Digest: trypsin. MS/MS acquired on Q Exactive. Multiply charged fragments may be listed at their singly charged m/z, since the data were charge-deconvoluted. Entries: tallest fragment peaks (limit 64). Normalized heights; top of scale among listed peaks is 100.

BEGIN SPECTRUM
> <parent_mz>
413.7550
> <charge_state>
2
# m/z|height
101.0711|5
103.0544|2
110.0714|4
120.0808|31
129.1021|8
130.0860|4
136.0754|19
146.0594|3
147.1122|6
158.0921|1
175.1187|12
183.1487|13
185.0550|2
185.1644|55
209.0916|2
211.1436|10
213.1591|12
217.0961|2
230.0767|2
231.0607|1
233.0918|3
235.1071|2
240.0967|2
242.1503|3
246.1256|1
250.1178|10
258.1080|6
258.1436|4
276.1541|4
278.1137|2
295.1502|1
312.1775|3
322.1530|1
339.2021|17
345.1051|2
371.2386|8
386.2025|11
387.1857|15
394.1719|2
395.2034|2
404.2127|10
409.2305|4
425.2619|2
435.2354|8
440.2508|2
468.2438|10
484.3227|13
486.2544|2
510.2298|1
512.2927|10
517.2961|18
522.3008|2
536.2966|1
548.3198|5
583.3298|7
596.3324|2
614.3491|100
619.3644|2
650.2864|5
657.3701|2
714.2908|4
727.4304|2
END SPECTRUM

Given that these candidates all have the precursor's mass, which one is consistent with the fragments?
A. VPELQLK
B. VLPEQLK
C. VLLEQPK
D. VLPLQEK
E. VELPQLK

Chosen: D (VLPLQEK).

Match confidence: near certain
Annotation: 147.11 y1, 276.15 y2, 404.21 y3, 517.30 y4, 614.35 y5, 727.43 y6, 213.16 b2, 129.10 y1-18, 130.09 y1-17, 258.14 y2-18, 386.20 y3-18, 387.19 y3-17, 596.33 y5-18, 185.16 a2, 183.15 int. LP-28, 211.14 int. LP, 240.10 int. QE-18, 242.15 int. LQ, 258.11 int. QE, 339.20 int. PLQ, 468.24 int. PLQE, 101.07 imm. Q